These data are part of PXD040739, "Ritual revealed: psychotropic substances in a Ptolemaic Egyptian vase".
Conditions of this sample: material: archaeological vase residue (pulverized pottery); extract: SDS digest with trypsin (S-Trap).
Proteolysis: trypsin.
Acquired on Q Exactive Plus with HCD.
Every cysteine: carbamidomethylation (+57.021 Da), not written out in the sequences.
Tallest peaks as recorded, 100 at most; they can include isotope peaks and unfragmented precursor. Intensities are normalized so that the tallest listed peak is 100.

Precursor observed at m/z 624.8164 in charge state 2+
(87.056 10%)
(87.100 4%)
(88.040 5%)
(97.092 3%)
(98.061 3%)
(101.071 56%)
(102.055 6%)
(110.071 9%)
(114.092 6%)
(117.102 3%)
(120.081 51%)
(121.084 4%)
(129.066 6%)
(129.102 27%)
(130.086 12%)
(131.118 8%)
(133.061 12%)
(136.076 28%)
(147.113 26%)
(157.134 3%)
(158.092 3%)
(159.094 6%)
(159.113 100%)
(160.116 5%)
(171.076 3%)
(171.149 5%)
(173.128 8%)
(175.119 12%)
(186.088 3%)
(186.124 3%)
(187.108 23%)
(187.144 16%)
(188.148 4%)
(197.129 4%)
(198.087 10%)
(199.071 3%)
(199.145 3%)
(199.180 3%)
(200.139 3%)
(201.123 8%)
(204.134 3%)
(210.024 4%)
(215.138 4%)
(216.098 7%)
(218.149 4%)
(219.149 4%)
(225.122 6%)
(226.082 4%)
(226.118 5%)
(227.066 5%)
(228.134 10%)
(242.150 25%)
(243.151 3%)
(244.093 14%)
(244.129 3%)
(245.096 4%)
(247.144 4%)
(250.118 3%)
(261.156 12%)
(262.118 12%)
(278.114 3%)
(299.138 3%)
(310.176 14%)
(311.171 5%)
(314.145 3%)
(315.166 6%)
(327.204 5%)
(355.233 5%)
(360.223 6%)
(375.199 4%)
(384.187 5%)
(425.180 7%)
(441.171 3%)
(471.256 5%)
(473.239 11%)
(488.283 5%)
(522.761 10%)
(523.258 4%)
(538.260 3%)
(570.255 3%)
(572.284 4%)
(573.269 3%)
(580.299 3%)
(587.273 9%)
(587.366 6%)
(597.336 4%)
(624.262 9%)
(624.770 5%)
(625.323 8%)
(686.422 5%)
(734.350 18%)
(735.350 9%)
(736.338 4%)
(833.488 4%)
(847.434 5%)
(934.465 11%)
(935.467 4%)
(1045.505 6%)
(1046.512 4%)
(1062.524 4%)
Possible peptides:
- SVQSIFNYYK, probability 99%
PTMs: none | Monoisotopic mass: 1247.6186 Da | Error: -0.3 ppm | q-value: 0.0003 | Residues the ladder does not order: S1-V2, F6-N7
Fragment matches: 87.056: imm(N) | 101.071: imm(Q) | 120.081: imm(F) | 121.084: imm(F) iso1 | 129.102: y1-H2O+ | 130.086: y1-NH3+ | 136.076: imm(Y) | 147.113: y1+ | 159.113: a2+ | 160.116: a2+ iso1 | 173.128: int. SI-CO | 187.108: b2+ | 198.087: int. QS-H2O | 200.139: int. VQ-CO | 201.123: int. SI | 216.098: int. QS | 228.134: int. VQ | 250.118: int. NY-CO | 262.118: int. FN | 278.114: int. NY | 310.176: y2+ | 315.166: b3+ | 375.199: int. IFN | 384.187: b4-H2O+ | 425.180: int. FNY | 473.239: y3+ | 522.761: y8-H2O++ | 523.258: y8-H2O++ iso1 | 570.255: y4-NH3+ | 734.350: y5+ | 735.350: y5+ iso1 | 847.434: y6+ | 934.465: y7+ | 935.467: y7+ iso1 | 1045.505: y8-NH3+ | 1046.512: y8-NH3+ iso1 | 1062.524: y8+